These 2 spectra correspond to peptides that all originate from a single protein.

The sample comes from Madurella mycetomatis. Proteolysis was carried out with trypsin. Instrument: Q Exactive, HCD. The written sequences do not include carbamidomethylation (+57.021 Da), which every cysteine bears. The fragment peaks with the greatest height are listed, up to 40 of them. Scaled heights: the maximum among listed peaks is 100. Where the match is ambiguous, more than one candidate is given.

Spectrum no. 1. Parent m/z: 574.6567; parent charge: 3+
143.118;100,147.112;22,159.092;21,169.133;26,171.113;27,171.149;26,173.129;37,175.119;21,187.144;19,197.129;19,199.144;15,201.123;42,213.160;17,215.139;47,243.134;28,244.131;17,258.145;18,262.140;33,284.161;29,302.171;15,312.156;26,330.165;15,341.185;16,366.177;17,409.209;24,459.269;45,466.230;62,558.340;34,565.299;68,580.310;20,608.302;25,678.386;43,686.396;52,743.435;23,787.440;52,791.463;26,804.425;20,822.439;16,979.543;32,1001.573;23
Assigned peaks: 175.12 y1+ | 459.27 y4+ | 558.34 y5+ | 686.40 y7+ | 787.44 y8+ | 1001.57 y10+ | 243.13 b2+ | 608.30 b5+ | 822.44 b7+ | 804.43 b7-H2O+ | 215.14 a2+ | 580.31 a5+ | 366.18 internal LDH
Rank 1: IELDHLTITGAVNLGR
Reliability: confident

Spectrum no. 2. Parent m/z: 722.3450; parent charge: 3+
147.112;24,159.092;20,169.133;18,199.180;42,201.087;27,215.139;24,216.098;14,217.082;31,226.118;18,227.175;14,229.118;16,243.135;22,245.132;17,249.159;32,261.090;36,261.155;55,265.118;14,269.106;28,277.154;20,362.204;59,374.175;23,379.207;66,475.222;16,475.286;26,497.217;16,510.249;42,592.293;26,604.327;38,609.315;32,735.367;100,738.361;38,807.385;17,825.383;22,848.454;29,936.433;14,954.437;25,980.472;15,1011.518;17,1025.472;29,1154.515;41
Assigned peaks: 147.11 y1+ | 261.16 y2+ | 362.20 y3+ | 475.29 y4+ | 604.33 y5+ | 735.37 y6+ | 848.45 y7+ | 1011.52 y8+ | 379.21 b3+ | 510.25 b4+ | 609.32 b5+ | 738.36 b6+ | 825.38 b7+ | 954.44 b8+ | 1025.47 b9+ | 1154.52 b10+ | 592.29 b5-NH3+ | 807.39 b7-H2O+ | 936.43 b8-H2O+ | 201.09 internal EA | 215.14 internal LT | 216.10 internal TN | 217.08 internal ES | 229.12 internal VE | 243.14 internal EL | 245.13 internal IM | 249.16 internal YI-CO | 261.09 internal ME | 269.11 internal HM | 277.15 internal YI | 374.18 internal IME | 475.22 internal MELT | 497.22 internal HMVE
Rank 1: LQHMVESEAEYIMELTNK
Reliability: confident

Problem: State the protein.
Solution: UTP--glucose-1-phosphate uridylyltransferase (MMYC01_210161, A0A175VPZ3).

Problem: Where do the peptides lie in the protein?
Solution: LQHMVESEAEYIMELTNK (279-296), IELDHLTITGAVNLGR (469-484).

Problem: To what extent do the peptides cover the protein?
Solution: The sequence coverage is 34 of 524 residues, equal to 6%.